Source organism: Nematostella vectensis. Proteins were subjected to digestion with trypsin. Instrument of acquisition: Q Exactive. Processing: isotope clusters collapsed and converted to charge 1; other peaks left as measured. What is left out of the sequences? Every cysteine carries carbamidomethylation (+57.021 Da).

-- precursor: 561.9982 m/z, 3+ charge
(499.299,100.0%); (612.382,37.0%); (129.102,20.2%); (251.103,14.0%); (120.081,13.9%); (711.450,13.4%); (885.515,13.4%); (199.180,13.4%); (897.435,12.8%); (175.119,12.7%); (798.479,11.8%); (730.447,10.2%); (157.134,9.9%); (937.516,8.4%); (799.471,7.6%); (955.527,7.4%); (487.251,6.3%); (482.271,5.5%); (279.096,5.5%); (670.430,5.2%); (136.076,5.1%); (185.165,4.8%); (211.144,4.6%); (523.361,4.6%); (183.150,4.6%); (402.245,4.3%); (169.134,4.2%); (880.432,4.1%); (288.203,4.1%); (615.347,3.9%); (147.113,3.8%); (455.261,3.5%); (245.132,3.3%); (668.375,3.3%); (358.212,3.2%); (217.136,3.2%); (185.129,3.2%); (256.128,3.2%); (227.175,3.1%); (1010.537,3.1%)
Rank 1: ALKPLFESSVLPNLR (prob. 0.99)
Modified residues: none | Theoretical neutral mass: 1682.9719 Da | Precursor mass error: +0.5 ppm | Cleavages seen: 11 of 14 | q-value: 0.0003 | Protein's organism: Nematostella vectensis | Order not fixed by the main ion series: A1-L2, K3-L5
Peak labels: 499.299 -> y_4, 612.382 -> y_5, 120.081 -> F immonium, 711.450 -> y_6, 885.515 -> y_8, 175.119 -> y_1, 798.479 -> y_7, 157.134 -> a_2, 799.471 -> b_7, 955.527 -> b_9-18, 487.251 -> int PLFE, 482.271 -> y_4-17, 670.430 -> b_6, 211.144 -> int PL, 523.361 -> b_5, 183.150 -> int PL-28, 402.245 -> y_3, 288.203 -> y_2, 358.212 -> int PLF, 185.129 -> b_2